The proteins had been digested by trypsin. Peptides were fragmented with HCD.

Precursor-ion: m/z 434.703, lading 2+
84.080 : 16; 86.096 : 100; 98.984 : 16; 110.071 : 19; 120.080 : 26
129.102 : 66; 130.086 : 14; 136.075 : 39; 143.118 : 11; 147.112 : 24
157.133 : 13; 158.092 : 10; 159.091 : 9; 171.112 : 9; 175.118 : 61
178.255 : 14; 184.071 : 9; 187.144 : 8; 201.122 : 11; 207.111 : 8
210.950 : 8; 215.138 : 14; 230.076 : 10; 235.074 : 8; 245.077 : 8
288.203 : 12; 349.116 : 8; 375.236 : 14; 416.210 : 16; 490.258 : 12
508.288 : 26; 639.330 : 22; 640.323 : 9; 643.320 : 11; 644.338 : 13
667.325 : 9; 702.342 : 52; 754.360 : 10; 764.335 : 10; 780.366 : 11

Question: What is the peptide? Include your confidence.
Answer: NDMGYIR
Certainty: 98%
Also possible: nothing close

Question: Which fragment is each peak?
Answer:
ion	m/z
imm L/I	86.096
imm Y	136.075
y1-NH3	158.092
y1	175.118
b2	230.076
y2	288.203
y4	508.288
y5	639.330
y6	754.360

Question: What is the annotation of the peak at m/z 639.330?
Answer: m/z 639.330 is y5: the last 5 residues (MGYIR), charge 1+.

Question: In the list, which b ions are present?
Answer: b2.